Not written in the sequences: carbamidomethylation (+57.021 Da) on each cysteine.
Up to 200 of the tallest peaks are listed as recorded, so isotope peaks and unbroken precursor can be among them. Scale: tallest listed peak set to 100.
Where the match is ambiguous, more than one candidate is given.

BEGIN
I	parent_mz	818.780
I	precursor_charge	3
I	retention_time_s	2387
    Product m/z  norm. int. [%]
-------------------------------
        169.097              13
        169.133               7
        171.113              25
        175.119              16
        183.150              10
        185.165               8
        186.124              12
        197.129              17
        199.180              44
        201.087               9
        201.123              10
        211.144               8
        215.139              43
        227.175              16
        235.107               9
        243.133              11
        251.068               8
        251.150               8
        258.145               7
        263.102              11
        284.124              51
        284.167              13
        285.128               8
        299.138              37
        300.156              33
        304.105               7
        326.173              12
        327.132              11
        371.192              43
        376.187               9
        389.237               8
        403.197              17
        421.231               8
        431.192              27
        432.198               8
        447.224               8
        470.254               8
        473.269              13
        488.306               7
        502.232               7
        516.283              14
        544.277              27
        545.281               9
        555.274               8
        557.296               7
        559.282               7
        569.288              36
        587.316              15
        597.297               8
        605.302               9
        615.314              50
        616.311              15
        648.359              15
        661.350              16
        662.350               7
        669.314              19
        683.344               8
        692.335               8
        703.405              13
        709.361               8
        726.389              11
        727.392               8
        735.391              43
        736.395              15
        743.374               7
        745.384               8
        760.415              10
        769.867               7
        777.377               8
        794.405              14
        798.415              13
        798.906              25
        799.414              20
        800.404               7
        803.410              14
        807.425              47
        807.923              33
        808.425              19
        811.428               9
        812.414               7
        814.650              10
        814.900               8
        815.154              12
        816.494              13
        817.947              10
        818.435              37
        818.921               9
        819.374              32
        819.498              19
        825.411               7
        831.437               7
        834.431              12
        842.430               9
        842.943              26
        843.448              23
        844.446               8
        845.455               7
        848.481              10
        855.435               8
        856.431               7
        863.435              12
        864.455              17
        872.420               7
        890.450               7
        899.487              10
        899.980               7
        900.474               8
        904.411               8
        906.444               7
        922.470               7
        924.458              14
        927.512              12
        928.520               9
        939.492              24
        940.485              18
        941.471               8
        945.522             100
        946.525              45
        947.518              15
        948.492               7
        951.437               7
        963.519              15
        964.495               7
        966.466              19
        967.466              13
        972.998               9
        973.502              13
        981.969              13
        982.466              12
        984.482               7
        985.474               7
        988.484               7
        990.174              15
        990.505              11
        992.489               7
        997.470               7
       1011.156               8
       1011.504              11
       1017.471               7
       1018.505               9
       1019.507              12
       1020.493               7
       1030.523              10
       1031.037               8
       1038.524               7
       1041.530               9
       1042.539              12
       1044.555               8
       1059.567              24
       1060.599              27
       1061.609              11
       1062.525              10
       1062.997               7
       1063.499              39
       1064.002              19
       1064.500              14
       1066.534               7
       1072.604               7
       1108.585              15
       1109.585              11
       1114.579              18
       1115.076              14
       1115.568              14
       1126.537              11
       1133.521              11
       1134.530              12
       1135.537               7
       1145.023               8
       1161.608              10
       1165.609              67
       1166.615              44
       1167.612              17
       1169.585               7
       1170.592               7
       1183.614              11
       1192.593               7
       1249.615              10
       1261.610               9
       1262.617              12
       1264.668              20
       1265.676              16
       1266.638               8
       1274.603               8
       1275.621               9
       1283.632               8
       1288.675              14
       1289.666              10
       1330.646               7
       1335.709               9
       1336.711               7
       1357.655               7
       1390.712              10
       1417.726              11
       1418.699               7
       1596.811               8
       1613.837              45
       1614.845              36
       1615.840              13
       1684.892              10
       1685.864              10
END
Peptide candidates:
1) IIPADFLAPVETQNPISGGLHHK, probability 99%
Share of listed intensity explained: 36% | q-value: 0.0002 | Stretches of unproven order: P3-A4, D5-F6, P9-V10, T12-Q13, G18-L20, H22-K23
Labelled peaks:
284.167,y2+
421.231,y3+
648.359,y6+
735.391,y7+
848.481,y8+
945.522,y9+
473.269,y9++
1059.567,y10+
1288.675,y12+
1417.726,y13+
709.361,y13++
1613.837,y15+
807.425,y15++
1684.892,y16+
842.943,y16++
899.487,y17++
1030.523,y19++
1114.579,y21++
227.175,b2+
831.437,y8-NH3+
927.512,y9-H2O+
1042.539,y10-NH3+
1170.592,y11-NH3+
1596.811,y15-NH3+
798.415,y15-H2O++
798.906,y15-NH3++
834.431,y16-NH3++
964.495,y18-NH3++
199.180,a2+
258.145,ISG internal
284.124,PAD internal
326.173,PVE internal
376.187,DFL internal
431.192,PADF internal
447.224,ADFL internal
544.277,PADFL internal
615.314,PADFLA internal
285.128,PAD internal M+1
432.198,PADF internal M+1
545.281,PADFL internal M+1
736.395,y7+ M+1
799.414,y15-NH3++ M+1
807.923,y15++ M+1
808.425,y15++ M+2
843.448,y16++ M+1
928.520,y9-H2O+ M+1
946.525,y9+ M+1
1115.076,y21++ M+1
1115.568,y21++ M+2
1614.845,y15+ M+1
1615.840,y15+ M+2

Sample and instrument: The sample material stems from Pocillopora acuta. Experimental condition: material: whole larvae (pool of 10); time: planula larva. Proteolytic enzyme: trypsin. Instrument: Q Exactive HF, HCD.